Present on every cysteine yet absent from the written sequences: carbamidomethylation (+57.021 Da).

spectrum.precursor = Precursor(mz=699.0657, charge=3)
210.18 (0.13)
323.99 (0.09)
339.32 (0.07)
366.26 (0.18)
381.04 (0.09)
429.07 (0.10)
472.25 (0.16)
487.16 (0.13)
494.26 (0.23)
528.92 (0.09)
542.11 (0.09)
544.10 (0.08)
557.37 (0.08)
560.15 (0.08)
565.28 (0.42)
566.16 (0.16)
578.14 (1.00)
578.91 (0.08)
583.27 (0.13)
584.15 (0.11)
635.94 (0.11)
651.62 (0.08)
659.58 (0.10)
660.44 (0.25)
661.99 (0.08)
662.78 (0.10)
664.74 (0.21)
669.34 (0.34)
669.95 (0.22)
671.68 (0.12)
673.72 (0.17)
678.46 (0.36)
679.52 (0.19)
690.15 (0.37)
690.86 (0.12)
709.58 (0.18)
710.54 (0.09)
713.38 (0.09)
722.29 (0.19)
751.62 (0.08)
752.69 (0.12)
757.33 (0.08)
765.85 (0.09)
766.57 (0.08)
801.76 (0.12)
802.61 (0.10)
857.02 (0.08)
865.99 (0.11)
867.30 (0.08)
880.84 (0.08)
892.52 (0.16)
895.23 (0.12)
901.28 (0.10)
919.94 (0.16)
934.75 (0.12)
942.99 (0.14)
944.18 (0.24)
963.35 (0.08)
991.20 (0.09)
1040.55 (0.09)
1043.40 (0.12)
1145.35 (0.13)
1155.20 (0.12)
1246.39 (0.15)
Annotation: 565.28 -> y6+; 678.46 -> y7+; 494.26 -> y5+; 679.52 -> y7+ isotope; 366.26 -> y4+; 709.58 -> b13++; 892.52 -> y9+; 566.16 -> y6+ isotope; 210.18 -> y2+; 934.75 -> b18-H2O++; 801.76 -> b15++; 765.85 -> b14++; 713.38 -> b7+; 528.92 -> b10-H2O++
Match: VISELNGK(+6)NIEDVIAQGVGK(+6), almost certain
Modified residues: a heavy SILAC label on K8 and a heavy SILAC label on K20; Formula: C78[13C]12H155N25O31; Error: +1.4 ppm; Bond coverage: 7 of 19; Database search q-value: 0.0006; Precursor neutral mass: 2094.175 Da

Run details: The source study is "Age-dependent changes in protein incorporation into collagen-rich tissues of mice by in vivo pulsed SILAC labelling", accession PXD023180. Taxonomy: Mus musculus. Sample conditions: treatment: pulsed SILAC heavy lysine diet. Proteins were proteolysed with trypsin. Fragmentation by CID. Fragment tolerance: 0.5 m/z.